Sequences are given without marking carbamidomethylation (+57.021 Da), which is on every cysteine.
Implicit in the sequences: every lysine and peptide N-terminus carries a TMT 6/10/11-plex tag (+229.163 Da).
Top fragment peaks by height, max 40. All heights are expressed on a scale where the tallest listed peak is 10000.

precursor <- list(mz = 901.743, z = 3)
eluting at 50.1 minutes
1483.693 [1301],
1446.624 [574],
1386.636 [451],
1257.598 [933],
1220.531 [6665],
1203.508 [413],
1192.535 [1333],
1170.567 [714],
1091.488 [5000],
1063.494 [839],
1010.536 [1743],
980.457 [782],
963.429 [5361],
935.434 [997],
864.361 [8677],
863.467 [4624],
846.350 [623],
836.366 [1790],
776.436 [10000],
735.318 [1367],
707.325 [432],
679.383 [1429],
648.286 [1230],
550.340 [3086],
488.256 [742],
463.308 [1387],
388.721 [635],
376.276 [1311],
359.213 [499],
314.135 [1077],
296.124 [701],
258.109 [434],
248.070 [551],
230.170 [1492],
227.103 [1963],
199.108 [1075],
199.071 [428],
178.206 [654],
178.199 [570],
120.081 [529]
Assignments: 120.081 imm F; 199.108 int EP-CO; 227.103 int EP; 230.170 whole tag; 248.070 int CS; 258.109 int QE; 296.124 int PES-H2O; 314.135 int PES; 359.213 b1; 376.276 y1; 388.721 y5++; 463.308 y2; 488.256 b2; 550.340 y3; 648.286 b3; 679.383 y4; 707.325 a4; 735.318 b4; 776.436 y5; 836.366 a5; 846.350 b5-H2O; 863.467 y6; 864.361 b5; 935.434 a6; 963.429 b6; 1010.536 y7; 1063.494 a7; 1091.488 b7; 1170.567 y8; 1192.535 a8; 1203.508 b8-NH3; 1220.531 b8; 1257.598 y9; 1386.636 y10; 1446.624 b10; 1483.693 y11
Best hit: EECSEVQEPESCFSPESSK (confidence 99%)
Elemental formula: C106[13C]8H177N25[15N]2O44S2
Calculated mass: 2702.2093 Da
Matched intensity: 97%
Bonds covered: 18 of 18
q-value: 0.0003
Protein: Afamin (Afm, O89020)
Residues: 578-596
Precursor neutral mass: 2702.207 Da
Order not fixed by the main ion series: none

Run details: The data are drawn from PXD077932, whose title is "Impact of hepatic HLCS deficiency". The material is from Mus musculus. Sample details: run type: fraction series; material: liver; genotype: Hlcs floxed; time: 24 h fasted; tmt mix: eGFP-injected control and iCre-injected Hlcs liver knockout; fraction: 3. Proteins were cut into peptides with trypsin. The fragmentation method was HCD, and the measurements were made on Orbitrap Fusion Lumos.